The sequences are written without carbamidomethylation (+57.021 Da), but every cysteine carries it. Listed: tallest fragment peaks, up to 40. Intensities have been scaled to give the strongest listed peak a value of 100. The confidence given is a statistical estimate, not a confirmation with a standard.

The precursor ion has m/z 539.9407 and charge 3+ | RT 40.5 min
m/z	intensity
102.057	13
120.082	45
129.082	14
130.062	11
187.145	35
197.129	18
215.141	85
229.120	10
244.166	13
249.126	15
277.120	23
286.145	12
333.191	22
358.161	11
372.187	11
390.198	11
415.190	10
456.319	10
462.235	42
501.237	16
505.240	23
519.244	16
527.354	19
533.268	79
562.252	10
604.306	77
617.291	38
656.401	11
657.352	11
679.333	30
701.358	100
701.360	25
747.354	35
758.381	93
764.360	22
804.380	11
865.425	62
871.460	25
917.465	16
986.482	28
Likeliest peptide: EIFEIDLGPAAEASR
P(correct): 0.99
Formula: C71H112N18O25
Error: -2.7 ppm
Matched intensity: 69%
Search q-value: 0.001
Source protein: Keratinocyte transglutaminase (A0A1Z5LCJ1)
Location: 186-200
Protein's organism: Ornithodoros moubata
Stretches of unproven order: E1-F3, A13-R15
Peak annotations:
y3+ 333.191
y4+ 462.235
y5+ 533.268
y6+ 604.306
y7+ 701.358
y8+ 758.381
y9+ 871.460
y10+ 986.482
b3+ 390.198
b4+ 519.244
b6+ 747.354
b8+ 917.465
y13-H2O++ 679.333
b3-H2O+ 372.187
b4-H2O+ 501.237
a1+ 102.057
a2+ 215.141
internal ID 229.120
internal FE-CO 249.126
internal FE 277.120
internal EID 358.161
imm(F) 120.082

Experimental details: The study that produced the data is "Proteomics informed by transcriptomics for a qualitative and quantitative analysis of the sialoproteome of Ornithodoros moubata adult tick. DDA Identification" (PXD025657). The sample was obtained from Ornithodoros moubata. Sample conditions: material: saliva; time: adult. Digestion of the proteins employed trypsin. Instrument = TripleTOF 6600.